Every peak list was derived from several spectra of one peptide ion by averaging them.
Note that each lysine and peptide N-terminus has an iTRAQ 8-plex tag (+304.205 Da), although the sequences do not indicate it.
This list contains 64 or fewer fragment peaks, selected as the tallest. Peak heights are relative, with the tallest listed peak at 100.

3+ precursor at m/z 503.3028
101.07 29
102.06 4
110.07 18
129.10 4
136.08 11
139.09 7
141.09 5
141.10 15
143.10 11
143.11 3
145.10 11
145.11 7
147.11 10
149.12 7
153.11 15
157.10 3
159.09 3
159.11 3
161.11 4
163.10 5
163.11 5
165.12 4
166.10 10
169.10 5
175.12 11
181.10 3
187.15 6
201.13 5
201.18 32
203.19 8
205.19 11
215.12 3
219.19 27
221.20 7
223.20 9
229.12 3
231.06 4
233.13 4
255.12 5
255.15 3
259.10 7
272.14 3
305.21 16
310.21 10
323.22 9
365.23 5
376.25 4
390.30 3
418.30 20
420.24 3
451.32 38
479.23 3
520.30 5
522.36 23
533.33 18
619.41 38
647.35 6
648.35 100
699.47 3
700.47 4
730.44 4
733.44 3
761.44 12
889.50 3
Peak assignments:
m/z 451.32: y1 +K
m/z 522.36: y2 +A
m/z 619.41: y3 +P
m/z 310.21: y3 2+
m/z 418.30: b1 +L
m/z 533.33: b2 +D
m/z 648.35: b3 +D
m/z 761.44: b4 +I
m/z 889.50: b5 +Q
m/z 730.44: y4-NH3
m/z 390.30: a1
m/z 733.44: a4
m/z 101.07: immonium Q
m/z 305.21: cleaved tag
Match: LDDIQPAK
Confidence: 0.99
Modified residues: only the fixed ones

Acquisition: The sample was prepared from Escherichia coli. Precursor fragmentation: HCD.